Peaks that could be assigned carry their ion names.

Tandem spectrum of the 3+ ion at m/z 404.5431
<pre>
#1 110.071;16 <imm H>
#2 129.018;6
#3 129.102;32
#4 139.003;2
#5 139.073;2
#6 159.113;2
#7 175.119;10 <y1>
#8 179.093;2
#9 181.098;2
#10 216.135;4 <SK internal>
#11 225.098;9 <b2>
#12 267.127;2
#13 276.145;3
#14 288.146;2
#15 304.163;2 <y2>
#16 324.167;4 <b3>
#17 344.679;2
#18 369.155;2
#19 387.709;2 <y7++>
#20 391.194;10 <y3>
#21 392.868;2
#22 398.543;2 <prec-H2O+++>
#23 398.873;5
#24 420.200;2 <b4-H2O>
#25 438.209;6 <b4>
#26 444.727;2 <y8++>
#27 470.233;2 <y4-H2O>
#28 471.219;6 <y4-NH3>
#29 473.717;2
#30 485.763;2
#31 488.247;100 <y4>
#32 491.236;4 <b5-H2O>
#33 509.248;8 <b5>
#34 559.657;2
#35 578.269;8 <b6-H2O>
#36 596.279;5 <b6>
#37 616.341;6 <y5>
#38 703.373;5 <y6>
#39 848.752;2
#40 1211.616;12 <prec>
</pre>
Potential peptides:
* HSVNASKPSER (99%)
Modifications: none
Chemical formula: C49H82N18O18
Calculated mass: 1210.6054 Da
Precursor error: +1.7 ppm
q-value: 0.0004
From protein: Serine/threonine-protein kinase PLK1 (PLK1, P53350)
Location: 382-392
Species: Homo sapiens
Precursor neutral mass: 1210.607 Da
Residues the ladder does not order: H1-S2

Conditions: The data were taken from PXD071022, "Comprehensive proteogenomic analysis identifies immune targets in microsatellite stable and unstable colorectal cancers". Organism(s): Homo sapiens. These are peptides measured without any protease digest. Recorded on Orbitrap Ascend.